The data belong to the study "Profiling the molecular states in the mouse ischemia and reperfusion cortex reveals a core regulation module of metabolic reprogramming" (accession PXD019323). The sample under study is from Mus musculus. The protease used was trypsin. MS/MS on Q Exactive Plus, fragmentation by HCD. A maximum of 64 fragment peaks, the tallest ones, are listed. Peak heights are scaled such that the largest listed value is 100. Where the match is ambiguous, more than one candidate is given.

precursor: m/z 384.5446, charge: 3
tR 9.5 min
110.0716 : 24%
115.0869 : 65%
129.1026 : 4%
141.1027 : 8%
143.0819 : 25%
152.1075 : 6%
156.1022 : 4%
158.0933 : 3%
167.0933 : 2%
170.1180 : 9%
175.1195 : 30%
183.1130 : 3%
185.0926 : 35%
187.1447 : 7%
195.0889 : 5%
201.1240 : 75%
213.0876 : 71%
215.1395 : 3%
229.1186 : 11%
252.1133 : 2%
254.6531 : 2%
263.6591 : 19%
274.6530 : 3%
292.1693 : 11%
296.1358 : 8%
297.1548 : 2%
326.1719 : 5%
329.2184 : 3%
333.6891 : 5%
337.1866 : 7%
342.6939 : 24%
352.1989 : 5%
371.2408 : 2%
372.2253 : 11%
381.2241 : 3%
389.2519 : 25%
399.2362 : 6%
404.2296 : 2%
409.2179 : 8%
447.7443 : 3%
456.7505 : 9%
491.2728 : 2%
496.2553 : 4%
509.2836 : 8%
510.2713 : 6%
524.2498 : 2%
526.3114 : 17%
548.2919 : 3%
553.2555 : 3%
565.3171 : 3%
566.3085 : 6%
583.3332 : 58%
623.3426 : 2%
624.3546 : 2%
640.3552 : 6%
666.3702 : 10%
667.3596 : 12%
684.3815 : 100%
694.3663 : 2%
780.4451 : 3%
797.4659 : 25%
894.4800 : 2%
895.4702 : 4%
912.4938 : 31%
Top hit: AAPDITGHK(hib)R
Posterior probability: 90%
Mods: hydroxyisobutyrylation on K9; Formula: C49H82N16O16; Calculated monoisotopic mass: 1150.6095 Da; Precursor mass error: +2.2 ppm; Bond coverage: 8 of 9; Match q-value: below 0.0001; Measured neutral mass: 1150.612 Da; Residues the ladder does not order: none
What each peak is:
- Imm-H, 110.0716
- a2, 115.0869
- b2, 143.0819
- y1-NH3, 158.0933
- GH-CO internal, 167.0933
- y1, 175.1195
- PD-CO internal, 185.0926
- IT-CO internal, 187.1447
- GH internal, 195.0889
- DI-CO internal, 201.1240
- PD internal, 213.0876
- IT internal, 215.1395
- DI internal, 229.1186
- y3^2, 263.6591
- y4^2, 292.1693
- TGH internal, 296.1358
- PDI internal, 326.1719
- y5-H2O^2, 333.6891
- y8^3, 337.1866
- y5^2, 342.6939
- HK(hib) internal, 352.1989
- y2-H2O, 371.2408
- y2-NH3, 372.2253
- y2, 389.2519
- y6^2, 399.2362
- GHK(hib) internal, 409.2179
- y7-H2O^2, 447.7443
- y7^2, 456.7505
- y3-NH3, 509.2836
- TGHK(hib) internal, 510.2713
- y3, 526.3114
- y4-NH3, 566.3085
- y4, 583.3332
- y5-H2O, 666.3702
- y5-NH3, 667.3596
- y5, 684.3815
- y6-NH3, 780.4451
- y6, 797.4659
- y7-H2O, 894.4800
- y7-NH3, 895.4702
- y7, 912.4938